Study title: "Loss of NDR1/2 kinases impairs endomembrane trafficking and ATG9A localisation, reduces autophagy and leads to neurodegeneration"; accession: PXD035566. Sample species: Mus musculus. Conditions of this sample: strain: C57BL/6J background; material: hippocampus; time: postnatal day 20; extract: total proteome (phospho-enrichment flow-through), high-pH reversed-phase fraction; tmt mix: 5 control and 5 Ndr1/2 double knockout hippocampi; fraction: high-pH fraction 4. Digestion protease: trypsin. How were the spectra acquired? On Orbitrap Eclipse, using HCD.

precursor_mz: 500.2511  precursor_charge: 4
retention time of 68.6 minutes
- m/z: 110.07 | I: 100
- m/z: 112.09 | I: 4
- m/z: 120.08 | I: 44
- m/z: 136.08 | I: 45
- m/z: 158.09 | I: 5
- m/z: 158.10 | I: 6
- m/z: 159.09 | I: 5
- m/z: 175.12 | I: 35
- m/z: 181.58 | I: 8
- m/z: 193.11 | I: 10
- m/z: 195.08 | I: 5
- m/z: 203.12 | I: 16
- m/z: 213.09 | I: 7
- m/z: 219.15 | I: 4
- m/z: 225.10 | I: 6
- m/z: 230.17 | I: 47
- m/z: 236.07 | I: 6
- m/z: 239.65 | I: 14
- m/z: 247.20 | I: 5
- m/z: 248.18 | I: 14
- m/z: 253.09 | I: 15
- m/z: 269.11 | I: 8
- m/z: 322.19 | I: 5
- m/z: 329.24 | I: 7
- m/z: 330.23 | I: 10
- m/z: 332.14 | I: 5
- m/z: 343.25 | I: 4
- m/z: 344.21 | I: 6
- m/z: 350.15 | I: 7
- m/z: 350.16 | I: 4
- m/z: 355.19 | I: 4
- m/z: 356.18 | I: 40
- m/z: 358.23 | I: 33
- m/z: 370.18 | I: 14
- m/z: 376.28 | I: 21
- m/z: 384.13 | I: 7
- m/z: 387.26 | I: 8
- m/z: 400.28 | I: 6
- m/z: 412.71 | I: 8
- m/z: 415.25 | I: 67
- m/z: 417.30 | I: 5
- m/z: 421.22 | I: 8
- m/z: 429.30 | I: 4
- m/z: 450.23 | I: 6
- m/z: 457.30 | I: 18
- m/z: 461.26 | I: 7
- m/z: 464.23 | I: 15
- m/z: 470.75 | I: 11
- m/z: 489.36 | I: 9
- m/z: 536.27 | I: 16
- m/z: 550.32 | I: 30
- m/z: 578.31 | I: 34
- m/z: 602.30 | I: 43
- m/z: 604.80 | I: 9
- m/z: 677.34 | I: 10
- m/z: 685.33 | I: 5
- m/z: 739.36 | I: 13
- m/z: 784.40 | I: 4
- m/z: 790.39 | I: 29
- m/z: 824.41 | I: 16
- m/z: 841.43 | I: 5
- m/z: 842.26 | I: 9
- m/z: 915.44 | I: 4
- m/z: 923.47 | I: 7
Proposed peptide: [+229.1629]-QGYPDHMVFSEFRR (high, 99%)
PTMs: a TMT 6/10/11-plex tag on the N-terminus
Cleavages seen: 9 of 13
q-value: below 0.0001
Protein match: Unconventional myosin-XVIIIa (Myo18a, Q9JMH9)
Location: 1106-1119
Residues the ladder does not order: P4-D5, F9-E11, F12-R13
Ion assignments:
- y1, 175.12
- y3++, 239.65
- y6, 841.43
- y6++, 421.22
- y7++, 470.75
- y8++, 536.27
- y9++, 604.80
- b1, 358.23
- b2, 415.25
- b3, 578.31
- b5, 790.39
- b6++, 464.23
- y1-NH3, 158.09
- y3-NH3, 461.26
- y5-NH3, 677.34
- y6-NH3, 824.41
- y6-NH3++, 412.71
- y7-NH3, 923.47
- a1, 330.23
- a2, 387.26
- a3, 550.32
- internal PD, 213.09
- internal DH-CO, 225.10
- internal DH, 253.09
- internal HM, 269.11
- internal PDH, 350.15
- internal DHM, 384.13
- imm. H, 110.07
- imm. R-NH3, 112.09
- imm. F, 120.08
- imm. Y, 136.08
- cleaved tag, 230.17